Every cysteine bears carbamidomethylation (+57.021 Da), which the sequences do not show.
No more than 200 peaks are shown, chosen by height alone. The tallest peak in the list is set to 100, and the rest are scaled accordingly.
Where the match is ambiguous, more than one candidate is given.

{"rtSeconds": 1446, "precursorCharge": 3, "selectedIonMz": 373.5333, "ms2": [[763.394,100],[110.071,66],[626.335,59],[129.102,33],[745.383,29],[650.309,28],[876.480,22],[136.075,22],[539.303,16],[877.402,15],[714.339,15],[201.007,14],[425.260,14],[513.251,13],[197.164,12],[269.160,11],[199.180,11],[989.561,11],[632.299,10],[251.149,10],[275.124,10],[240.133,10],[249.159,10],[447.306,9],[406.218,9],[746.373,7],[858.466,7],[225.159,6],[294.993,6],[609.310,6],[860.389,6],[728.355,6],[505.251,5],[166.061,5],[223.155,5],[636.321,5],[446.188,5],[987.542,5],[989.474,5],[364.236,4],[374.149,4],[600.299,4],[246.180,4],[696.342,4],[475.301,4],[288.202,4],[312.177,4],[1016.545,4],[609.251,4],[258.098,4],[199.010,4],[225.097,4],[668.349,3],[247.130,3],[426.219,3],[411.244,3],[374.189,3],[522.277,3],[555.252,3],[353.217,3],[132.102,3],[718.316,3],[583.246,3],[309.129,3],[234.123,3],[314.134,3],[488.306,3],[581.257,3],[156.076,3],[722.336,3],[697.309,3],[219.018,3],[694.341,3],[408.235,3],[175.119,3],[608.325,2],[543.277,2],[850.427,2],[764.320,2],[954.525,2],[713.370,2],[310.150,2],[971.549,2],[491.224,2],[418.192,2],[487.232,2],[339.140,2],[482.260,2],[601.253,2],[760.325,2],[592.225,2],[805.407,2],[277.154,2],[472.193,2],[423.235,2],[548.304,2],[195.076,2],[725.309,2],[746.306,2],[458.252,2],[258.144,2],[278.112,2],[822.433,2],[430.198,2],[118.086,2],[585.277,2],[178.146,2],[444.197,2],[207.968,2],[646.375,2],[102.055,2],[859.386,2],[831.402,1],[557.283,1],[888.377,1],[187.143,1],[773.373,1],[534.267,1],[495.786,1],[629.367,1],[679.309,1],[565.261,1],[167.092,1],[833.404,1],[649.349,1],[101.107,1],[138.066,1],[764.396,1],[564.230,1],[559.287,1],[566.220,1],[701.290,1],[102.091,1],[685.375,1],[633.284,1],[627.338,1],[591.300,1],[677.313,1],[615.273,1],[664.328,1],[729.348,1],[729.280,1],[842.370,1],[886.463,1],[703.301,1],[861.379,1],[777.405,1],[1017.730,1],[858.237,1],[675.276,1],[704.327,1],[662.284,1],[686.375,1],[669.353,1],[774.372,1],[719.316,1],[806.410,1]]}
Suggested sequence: KLYNGHHHL
Certainty: 99%
Modified residues: none
Elemental formula: C51H75N17O12
Theoretical neutral mass: 1117.5781 Da
Explained intensity: 22%
From protein: Gap junction alpha-3 protein (GJA3, Q9Y6H8)
Residues: 313-321
Precursor neutral mass: 1117.578 Da
Fragment assignments:
a1 101.107
imm H 110.071
y1 132.102
imm Y 136.075
b2-NH3 225.159
y2-H2O 251.149
y2 269.160
NGH internal 309.129
y3 406.218
NGHH internal 446.188
YNGH internal 472.193
y8-NH3^2+ 487.232
y4 543.277
b5-NH3 559.287
y5 600.299
a6 685.375
a6 isotope 686.375
b6-NH3 696.342
y6-NH3 697.309
b6 713.370
y6 714.339
a7 822.433
b7-NH3 833.404
b7 850.427
y7 877.402
Probable co-eluting peptide: KLIHSNHRL (3+), giving y2 288.202, y3 425.260, y4 539.303, y5 626.335, y6 763.394, y7 876.480, y8 989.561

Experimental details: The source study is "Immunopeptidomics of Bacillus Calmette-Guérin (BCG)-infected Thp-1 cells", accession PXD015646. The sample: organism: Homo sapiens infected with Mycobacterium bovis BCG; strain: THP-1; material: macrophage-like cells (PMA-differentiated); treatment: infection with BCG-GFP; extract: HLA class I-bound peptides (W6/32 immunoprecipitation); fraction: pooled odd HPLC fractions. The peptides went into the measurement without being digested by a protease. The data come from Orbitrap Fusion Lumos.